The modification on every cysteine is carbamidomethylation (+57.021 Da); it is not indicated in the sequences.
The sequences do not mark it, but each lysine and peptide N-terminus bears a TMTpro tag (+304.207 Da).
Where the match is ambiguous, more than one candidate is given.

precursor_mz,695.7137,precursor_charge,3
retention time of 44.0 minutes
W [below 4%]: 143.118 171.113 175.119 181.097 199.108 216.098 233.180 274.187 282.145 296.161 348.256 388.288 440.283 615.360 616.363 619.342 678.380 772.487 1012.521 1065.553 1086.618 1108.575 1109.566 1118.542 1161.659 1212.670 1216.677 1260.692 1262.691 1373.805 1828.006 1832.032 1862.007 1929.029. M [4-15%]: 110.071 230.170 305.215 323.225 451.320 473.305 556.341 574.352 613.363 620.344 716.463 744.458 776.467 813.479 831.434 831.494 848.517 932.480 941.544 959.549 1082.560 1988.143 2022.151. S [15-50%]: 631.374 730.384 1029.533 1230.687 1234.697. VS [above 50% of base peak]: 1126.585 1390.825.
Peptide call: PATGISQPPTTPTGQATR, 99%
Elemental formula: C83[13C]7H150N24[15N]2O30
Theoretical neutral mass: 2084.1187 Da
Precursor error: +0.3 ppm
Bond coverage: 11 of 17
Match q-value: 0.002
Residues whose order the peaks leave open: P1-A2, P12-T17
Ion assignments: 143.118 = internal GI-CO, 171.113 = internal GI, 175.119 = y1, 181.097 = internal PT-H2O, 199.108 = internal PT, 216.098 = internal SQ, 296.161 = internal PPT, 305.215 = tag ion, 473.305 = b2, 556.341 = b3-H2O, 574.352 = b3, 613.363 = b4-H2O, 631.374 = b4, 716.463 = a5, 730.384 = y7, 744.458 = b5, 813.479 = b6-H2O, 831.434 = y8, 831.494 = b6, 932.480 = y9, 941.544 = b7-H2O, 959.549 = b7, 1029.533 = y10, 1108.575 = y11-H2O, 1109.566 = y11-NH3, 1126.585 = y11

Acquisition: Sample organism: Rattus norvegicus. Recorded for this sample: material: hippocampus; time: aged (70 weeks old at start); tmt mix: ethanol gavage and water gavage rats; fraction: 2. The protease here was trypsin. The instrument used was Q Exactive HF.